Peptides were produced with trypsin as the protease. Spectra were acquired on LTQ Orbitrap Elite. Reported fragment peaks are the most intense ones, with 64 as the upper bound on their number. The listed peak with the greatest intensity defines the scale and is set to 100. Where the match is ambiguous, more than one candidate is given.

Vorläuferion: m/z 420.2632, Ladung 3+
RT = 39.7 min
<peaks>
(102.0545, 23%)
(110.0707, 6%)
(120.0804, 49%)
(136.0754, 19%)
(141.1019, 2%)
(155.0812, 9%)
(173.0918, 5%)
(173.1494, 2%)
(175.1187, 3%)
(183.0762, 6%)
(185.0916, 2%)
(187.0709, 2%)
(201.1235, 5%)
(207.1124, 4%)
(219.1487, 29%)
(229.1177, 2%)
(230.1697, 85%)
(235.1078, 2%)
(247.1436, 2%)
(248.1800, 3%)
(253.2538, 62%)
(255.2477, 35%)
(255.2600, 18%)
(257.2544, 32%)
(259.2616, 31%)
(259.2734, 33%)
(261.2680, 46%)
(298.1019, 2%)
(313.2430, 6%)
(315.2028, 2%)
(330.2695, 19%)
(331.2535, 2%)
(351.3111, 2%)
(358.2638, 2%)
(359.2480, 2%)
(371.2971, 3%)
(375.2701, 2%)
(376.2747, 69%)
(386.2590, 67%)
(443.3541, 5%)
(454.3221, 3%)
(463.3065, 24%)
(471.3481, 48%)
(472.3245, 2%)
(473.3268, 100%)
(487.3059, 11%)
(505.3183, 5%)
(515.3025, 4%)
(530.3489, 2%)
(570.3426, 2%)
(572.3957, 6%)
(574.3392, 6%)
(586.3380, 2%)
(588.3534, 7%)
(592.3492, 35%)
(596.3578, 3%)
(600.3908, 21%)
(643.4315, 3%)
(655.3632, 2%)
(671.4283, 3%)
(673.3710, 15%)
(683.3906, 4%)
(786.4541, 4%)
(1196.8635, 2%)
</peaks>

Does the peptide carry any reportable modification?
Yes, the following: a TMT 6/10/11-plex tag on K2 and a TMT 6/10/11-plex tag on K7.

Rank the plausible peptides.
  LK[TMT6plex]EADPK[TMT6plex]: 98%

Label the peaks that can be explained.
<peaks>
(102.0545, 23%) E immonium
(110.0707, 6%) unknown
(120.0804, 49%) unknown
(136.0754, 19%) unknown
(141.1019, 2%) unknown
(155.0812, 9%) unknown
(173.0918, 5%) unknown
(173.1494, 2%) unknown
(175.1187, 3%) unknown
(183.0762, 6%) unknown
(185.0916, 2%) unknown
(187.0709, 2%) unknown
(201.1235, 5%) unknown
(207.1124, 4%) unknown
(219.1487, 29%) unknown
(229.1177, 2%) unknown
(230.1697, 85%) cleaved tag
(235.1078, 2%) unknown
(247.1436, 2%) unknown
(248.1800, 3%) unknown
(253.2538, 62%) unknown
(255.2477, 35%) unknown
(255.2600, 18%) unknown
(257.2544, 32%) unknown
(259.2616, 31%) unknown
(259.2734, 33%) unknown
(261.2680, 46%) unknown
(298.1019, 2%) unknown
(313.2430, 6%) unknown
(315.2028, 2%) unknown
(330.2695, 19%) unknown
(331.2535, 2%) unknown
(351.3111, 2%) unknown
(358.2638, 2%) y1-H2O
(359.2480, 2%) y1-NH3
(371.2971, 3%) unknown
(375.2701, 2%) unknown
(376.2747, 69%) y1
(386.2590, 67%) unknown
(443.3541, 5%) a2
(454.3221, 3%) b2-NH3
(463.3065, 24%) unknown
(471.3481, 48%) b2
(472.3245, 2%) unknown
(473.3268, 100%) y2
(487.3059, 11%) unknown
(505.3183, 5%) unknown
(515.3025, 4%) unknown
(530.3489, 2%) unknown
(570.3426, 2%) y3-H2O
(572.3957, 6%) a3
(574.3392, 6%) unknown
(586.3380, 2%) unknown
(588.3534, 7%) y3
(592.3492, 35%) unknown
(596.3578, 3%) unknown
(600.3908, 21%) b3
(643.4315, 3%) a4
(655.3632, 2%) unknown
(671.4283, 3%) b4
(673.3710, 15%) internal-K[TMT6plex]EAD
(683.3906, 4%) unknown
(786.4541, 4%) b5
(1196.8635, 2%) unknown
</peaks>

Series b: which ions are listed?
b2, b3, b4 and b5.

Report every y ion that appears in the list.
y1, y2 and y3.

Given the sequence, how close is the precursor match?
The theoretical value, m/z 420.2639, yields a relative error of -1.6 ppm.